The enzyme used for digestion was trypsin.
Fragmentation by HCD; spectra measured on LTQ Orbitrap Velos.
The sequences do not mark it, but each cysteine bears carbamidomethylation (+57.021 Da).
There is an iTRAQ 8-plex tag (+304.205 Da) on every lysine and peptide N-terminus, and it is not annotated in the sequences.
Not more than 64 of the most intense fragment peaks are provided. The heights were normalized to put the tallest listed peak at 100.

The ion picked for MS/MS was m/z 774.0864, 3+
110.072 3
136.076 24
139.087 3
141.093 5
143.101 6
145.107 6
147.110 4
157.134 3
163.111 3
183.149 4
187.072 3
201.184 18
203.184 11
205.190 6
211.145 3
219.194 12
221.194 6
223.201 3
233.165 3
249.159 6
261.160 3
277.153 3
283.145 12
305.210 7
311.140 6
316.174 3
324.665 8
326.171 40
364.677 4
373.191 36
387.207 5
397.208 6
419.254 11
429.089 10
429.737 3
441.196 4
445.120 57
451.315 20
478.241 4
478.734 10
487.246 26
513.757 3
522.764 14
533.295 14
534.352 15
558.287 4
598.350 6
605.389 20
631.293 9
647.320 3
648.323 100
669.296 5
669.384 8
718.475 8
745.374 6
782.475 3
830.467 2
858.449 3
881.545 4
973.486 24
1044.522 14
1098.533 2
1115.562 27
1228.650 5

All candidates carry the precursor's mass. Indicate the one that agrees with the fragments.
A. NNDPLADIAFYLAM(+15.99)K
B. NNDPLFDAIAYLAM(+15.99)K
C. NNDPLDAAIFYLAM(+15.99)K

Result: C, NNDPLDAAIFYLAM(+15.99)K. Ion types: b and y; matched: 11 for A, 9 for B and 13 for C.

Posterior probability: 0.99
Fragment ions:
451.32: y1
598.35: y2
669.38: y3
782.48: y4
419.25: b1
533.30: b2
648.32: b3
745.37: b4
858.45: b5
973.49: b6
1044.52: b7
1115.56: b8
1228.65: b9
534.35: y2-CH4SO
605.39: y3-CH4SO
718.48: y4-CH4SO
881.55: y5-CH4SO
631.29: b3-NH3
1098.53: b8-NH3
830.47: a5
326.17: int(DPL)
397.21: int(PLDA)
441.20: int(DPLD)
136.08: imm(Y)
305.21: cleaved tag